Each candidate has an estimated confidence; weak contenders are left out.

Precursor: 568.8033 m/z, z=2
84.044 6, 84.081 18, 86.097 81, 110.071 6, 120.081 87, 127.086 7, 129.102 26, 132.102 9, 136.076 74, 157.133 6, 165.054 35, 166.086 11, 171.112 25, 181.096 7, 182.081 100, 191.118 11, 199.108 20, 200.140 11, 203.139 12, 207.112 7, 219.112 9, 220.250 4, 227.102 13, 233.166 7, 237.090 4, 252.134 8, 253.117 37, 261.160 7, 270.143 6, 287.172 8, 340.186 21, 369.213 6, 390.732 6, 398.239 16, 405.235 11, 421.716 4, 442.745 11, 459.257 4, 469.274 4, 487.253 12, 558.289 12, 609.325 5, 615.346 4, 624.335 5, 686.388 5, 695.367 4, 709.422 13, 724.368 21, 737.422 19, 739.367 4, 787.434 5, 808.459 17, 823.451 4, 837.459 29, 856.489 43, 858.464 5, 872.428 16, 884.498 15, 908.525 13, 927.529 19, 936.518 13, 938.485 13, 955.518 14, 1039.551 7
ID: PTAKPELFAY
Conf.: very high, 99%
Monoisotopic mass: 1135.5914 Da
Precursor error: +0.6 ppm
Intensity explained: 71%
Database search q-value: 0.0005
Taxon: Homo sapiens
Stretches of unproven order: P5-E6
Identified fragments: {"y1": 182.08, "immonium F": 120.08, "immonium L/I": 86.10, "immonium Y": 136.08, "a8": 856.49, "y2": 253.12, "a2": 171.11, "int PEL": 340.19, "b2": 199.11, "b7": 737.42, "a9": 927.53, "immonium K-NH3": 84.08, "b4": 398.24, "b8": 884.50, "b9": 955.52, "a7": 709.42, "int PE": 227.10, "y8": 938.49, "int PELFA": 558.29, "int PELF": 487.25, "int AK": 200.14, "b8++": 442.75, "int FA-CO": 191.12, "int FA": 219.11, "b3-H2O": 252.13, "y9": 1039.55, "b2-H2O": 181.10, "int LF-CO": 233.17, "int LF": 261.16, "immonium E-H2O": 84.04, "b7++": 369.21, "b3": 270.14, "b6": 624.34, "y6": 739.37}

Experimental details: In terms of species, the sample is from Homo sapiens. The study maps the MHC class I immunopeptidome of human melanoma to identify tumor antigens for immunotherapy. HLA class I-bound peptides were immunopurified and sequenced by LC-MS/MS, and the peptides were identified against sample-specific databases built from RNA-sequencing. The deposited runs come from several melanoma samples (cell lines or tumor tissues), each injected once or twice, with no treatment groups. Experimental condition: extract: MHC class I immunoprecipitated peptides. The samples were not digested with a protease. The instrument in this experiment was orbitrap.